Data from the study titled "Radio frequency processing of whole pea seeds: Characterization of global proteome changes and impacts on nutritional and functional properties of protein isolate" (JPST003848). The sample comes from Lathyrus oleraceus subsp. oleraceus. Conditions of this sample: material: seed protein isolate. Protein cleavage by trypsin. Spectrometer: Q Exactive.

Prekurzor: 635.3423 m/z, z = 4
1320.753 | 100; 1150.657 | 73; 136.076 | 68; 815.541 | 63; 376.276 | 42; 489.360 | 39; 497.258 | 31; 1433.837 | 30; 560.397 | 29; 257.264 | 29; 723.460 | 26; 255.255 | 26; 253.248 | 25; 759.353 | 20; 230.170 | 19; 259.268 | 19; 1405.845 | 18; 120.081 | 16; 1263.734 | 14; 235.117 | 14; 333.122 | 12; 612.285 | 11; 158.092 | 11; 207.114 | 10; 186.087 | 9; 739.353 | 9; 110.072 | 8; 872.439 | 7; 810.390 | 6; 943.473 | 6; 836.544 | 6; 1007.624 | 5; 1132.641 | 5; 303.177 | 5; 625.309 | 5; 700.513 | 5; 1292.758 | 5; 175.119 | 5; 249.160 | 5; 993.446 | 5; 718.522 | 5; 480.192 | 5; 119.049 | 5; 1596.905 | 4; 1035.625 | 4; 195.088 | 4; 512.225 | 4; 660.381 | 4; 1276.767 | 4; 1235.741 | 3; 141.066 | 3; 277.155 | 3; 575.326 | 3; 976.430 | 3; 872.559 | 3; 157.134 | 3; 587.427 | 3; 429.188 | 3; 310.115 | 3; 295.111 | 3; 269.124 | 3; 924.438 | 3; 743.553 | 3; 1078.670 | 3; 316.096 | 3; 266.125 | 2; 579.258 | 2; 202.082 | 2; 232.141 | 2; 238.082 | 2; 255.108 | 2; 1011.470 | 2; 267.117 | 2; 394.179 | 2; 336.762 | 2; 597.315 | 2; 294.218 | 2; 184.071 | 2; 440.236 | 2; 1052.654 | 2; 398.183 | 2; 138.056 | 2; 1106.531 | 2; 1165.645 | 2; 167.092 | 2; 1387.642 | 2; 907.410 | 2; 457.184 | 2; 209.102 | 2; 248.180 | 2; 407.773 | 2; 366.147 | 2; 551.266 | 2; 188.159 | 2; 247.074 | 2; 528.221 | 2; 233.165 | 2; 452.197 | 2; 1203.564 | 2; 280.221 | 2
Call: NAM[Oxidation]FVPHYNLNANSIIYALK[TMT6plex] (99%)
Modifications: oxidation on M3 and a TMT 6/10/11-plex tag on K20; Elemental formula: C114[13C]4H181N28[15N]O31S; Explained intensity: 33%; Bonds covered: 11 of 19
Fragment ions:
  110.072 imm. H
  120.081 imm. F
  136.076 imm. Y
  158.092 a2
  186.087 b2
  230.170 tag ion
  269.124 b3-CH4SO
  316.096 b3-NH3
  333.122 b3
  366.147 int(AM[Oxidation]F)
  376.276 y1
  394.179 int(M[Oxidation]FV)
  398.183 b7-H2O++
  452.197 a4
  480.192 b4
  489.360 y2
  512.225 int(PHYN)
  551.266 a5
  560.397 y3
  579.258 b5
  625.309 int(PHYNL)
  723.460 y4
  739.353 int(PHYNLN)
  836.544 y5
  976.430 b8
  1203.564 b10